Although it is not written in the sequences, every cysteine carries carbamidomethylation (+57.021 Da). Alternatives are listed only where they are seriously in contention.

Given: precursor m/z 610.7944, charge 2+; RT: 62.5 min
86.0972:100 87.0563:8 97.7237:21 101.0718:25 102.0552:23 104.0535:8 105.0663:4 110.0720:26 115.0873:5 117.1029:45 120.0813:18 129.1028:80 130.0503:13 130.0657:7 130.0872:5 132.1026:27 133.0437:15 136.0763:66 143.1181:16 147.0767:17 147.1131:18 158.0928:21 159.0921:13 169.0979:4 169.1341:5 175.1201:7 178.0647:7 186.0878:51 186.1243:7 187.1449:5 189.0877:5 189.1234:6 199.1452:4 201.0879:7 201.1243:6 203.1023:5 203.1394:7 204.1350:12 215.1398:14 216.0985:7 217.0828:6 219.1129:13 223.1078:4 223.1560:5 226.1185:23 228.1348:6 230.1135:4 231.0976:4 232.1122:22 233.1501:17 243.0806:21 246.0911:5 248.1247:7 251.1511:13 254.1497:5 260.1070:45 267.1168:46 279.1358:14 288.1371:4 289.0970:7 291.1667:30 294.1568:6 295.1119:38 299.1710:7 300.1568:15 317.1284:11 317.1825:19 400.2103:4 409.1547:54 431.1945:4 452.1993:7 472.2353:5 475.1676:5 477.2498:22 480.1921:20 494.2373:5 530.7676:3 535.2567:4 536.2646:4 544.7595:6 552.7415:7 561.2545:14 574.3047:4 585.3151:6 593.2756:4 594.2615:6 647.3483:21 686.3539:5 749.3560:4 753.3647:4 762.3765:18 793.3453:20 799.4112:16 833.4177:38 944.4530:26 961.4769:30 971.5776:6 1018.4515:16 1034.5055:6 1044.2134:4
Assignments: 147.1131 = y1+, 204.1350 = y2+, 291.1667 = y3+, 477.2498 = y4+, 647.3483 = y6+, 762.3765 = y7+, 833.4177 = y8+, 961.4769 = y9+, 561.2545 = y10++, 260.1070 = b2+, 129.1028 = y1-H2O+, 130.0872 = y1-NH3+, 186.1243 = y2-H2O+, 944.4530 = y9-NH3+, 472.2353 = y9-H2O++, 552.7415 = y10-NH3++, 232.1122 = a2+, 86.0972 = imm. L/I, 101.0718 = imm. Q, 133.0437 = imm. C(cam), 159.0921 = imm. W
Match: VCQADGLWSGK 0.99
Mods: only the fixed ones; Elemental formula: C52H81N15O17S; Calculated monoisotopic mass: 1219.5656 Da; Precursor error: +7.1 ppm; Source protein: Sushi domain-containing protein (NEMVEDRAFT_v1g125072, A7SNM5); Organism: Nematostella vectensis; Neutral mass: 1219.574 Da; Residues the ladder does not order: G6-L7

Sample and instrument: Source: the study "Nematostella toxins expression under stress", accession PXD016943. Species: Nematostella vectensis. Experimental condition: material: whole polyps (3 females pooled); strain: North Carolina population; treatment: control (20 °C, normal conditions). Digestion enzyme: trypsin. Instrument used: Q Exactive. Fragmentation used: HCD.